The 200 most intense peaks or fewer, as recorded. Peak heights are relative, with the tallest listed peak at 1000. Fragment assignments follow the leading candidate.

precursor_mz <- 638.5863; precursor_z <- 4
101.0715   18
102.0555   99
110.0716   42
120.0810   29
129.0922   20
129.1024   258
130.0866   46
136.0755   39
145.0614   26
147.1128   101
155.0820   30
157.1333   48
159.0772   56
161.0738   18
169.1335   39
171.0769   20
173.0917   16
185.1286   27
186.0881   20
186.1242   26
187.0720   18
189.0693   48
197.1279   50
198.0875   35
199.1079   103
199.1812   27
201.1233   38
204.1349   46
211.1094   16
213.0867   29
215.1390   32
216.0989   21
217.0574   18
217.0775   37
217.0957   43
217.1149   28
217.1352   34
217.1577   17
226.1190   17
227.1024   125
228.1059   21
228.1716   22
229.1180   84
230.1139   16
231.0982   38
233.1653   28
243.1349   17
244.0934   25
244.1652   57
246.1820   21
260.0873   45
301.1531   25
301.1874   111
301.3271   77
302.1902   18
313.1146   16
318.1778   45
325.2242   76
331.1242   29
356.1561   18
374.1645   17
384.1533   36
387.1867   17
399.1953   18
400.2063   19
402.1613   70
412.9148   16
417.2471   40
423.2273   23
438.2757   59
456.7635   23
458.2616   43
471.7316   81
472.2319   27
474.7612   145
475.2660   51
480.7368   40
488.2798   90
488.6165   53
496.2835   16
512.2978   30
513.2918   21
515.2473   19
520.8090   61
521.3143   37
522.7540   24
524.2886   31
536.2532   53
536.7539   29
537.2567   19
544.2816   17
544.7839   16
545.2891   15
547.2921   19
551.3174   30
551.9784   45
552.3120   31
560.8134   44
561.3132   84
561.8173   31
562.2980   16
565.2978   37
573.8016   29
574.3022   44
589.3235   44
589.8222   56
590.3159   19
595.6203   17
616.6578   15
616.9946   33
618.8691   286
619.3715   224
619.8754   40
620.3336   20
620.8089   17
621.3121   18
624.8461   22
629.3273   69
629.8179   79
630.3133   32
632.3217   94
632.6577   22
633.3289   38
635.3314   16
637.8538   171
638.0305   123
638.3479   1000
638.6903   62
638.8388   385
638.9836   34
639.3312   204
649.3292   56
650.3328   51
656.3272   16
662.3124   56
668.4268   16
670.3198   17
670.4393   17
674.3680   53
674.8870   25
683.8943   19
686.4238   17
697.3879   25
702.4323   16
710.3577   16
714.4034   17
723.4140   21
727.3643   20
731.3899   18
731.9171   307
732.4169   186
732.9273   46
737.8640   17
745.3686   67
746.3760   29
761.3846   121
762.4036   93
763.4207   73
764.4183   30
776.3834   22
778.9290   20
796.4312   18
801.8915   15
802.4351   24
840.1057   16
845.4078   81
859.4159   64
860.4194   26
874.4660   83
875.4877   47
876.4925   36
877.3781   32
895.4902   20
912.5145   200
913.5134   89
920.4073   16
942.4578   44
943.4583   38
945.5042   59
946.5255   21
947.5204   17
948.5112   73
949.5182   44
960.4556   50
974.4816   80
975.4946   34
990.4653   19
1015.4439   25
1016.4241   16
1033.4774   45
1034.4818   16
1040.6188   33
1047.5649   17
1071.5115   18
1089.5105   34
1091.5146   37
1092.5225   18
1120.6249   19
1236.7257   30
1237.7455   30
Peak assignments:
147.1128,y1
204.1349,y2
318.1778,y3
417.2471,y4
686.4238,y7
912.5145,y9
456.7635,y9++
1040.6188,y10
520.8090,y10++
1236.7257,y12
618.8691,y12++
412.9148,y12+++
731.9171,y14++
488.2798,y14+++
796.4312,y15++
458.2616,b4
745.3686,b7
859.4159,b8
960.4556,b9
480.7368,b9++
1089.5105,b10
129.1024,y1-H2O
130.0866,y1-NH3
186.1242,y2-H2O
301.1531,y3-NH3
895.4902,y9-NH3
512.2978,y10-NH3++
674.8870,y13-NH3++
723.4140,y14-NH3++
656.3272,b6-H2O
727.3643,b7-H2O
942.4578,b9-H2O
471.7316,b9-H2O++
536.2532,b10-H2O++
325.2242,internal PVK
387.1867,internal VSEA
402.1613,internal SEAN
423.2273,internal PEPV
551.3174,internal PEPVK
102.0555,E immonium
472.2319,b9-H2O++ iso1
488.6165,y14+++ iso1
521.3143,y10++ iso1
536.7539,b10-H2O++ iso1
537.2567,b10-H2O++ iso2
619.3715,y12++ iso1
619.8754,y12++ iso2
732.4169,y14++ iso1
746.3760,b7 iso1
860.4194,b8 iso1
913.5134,y9 iso1
943.4583,b9-H2O iso1
Interpretation: KTEVSEANTEPEPVKPEGLVVNGK [near certain, 99%]
Modifications: none | Monoisotopic mass: 2550.3177 Da | Precursor mass error: -0.6 ppm | Matched intensity: 33% | Bond coverage: 13 of 23 | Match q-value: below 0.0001 | Protein match: Beta-adducin (Add2, Q9QYB8) | Residues: 628-651 | Species: Mus musculus | Measured neutral mass: 2550.316 Da | Residues whose order the peaks leave open: K1-V4, S5-A7, P11-E12, P13-V14, P16-E17, G18-V20

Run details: Species sampled: Mus musculus. Experimental condition: strain: C57BL/10J; extract: SDS lysate, MED FASP LysC and trypsin digest. The proteins were cleaved with trypsin. Run on Q Exactive HF, fragmented with HCD.